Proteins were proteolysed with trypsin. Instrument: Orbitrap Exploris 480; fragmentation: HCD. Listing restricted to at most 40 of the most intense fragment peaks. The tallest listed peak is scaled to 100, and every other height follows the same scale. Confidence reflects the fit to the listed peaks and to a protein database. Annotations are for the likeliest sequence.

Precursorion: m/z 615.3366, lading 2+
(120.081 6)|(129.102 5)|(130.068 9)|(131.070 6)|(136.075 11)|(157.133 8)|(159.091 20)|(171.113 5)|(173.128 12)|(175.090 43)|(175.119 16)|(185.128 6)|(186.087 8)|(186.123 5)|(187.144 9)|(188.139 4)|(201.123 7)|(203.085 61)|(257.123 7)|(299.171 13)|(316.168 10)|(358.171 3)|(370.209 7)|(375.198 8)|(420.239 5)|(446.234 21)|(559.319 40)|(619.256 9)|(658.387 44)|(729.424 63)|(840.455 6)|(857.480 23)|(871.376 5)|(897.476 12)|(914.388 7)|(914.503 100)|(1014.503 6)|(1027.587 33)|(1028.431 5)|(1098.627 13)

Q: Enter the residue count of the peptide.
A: 12 amino acid residues.

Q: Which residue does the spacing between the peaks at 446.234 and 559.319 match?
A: Observed 113.085, residue mass 113.084, matched to leucine or isoleucine (L/I).

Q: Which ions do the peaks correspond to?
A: int(AL-CO) at 157.133, int(LG) at 171.113, a2 at 175.090, y1 at 175.119, int(AL) at 185.128, int(GQ) at 186.087, b2 at 203.085, int(GQA) at 257.123, int(LGQ) at 299.171, b3 at 316.168, y3-NH3 at 358.171, int(ALGQ) at 370.209, y3 at 375.198, y8-H2O²⁺ at 420.239, y4 at 446.234, y5 at 559.319, y6 at 658.387, y7 at 729.424, y8-NH3 at 840.455, y8 at 857.480, y9-NH3 at 897.476, y9 at 914.503, y10 at 1027.587, y11 at 1098.627

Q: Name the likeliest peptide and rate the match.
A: MALGQAVLAAER (0.99)

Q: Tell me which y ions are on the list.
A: y1, y3, y4, y5, y6, y7, y8, y9, y10 and y11.

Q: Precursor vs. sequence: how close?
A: m/z (calc) = 615.3372; error = -0.9 ppm.

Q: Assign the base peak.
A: m/z 914.503, ion y9, the last 9 residues (GQAVLAAER), charge 1+.

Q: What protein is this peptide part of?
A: Uncharacterized protein (AXG93_4225s1010, A0A176WRP2), residues 1044 to 1055.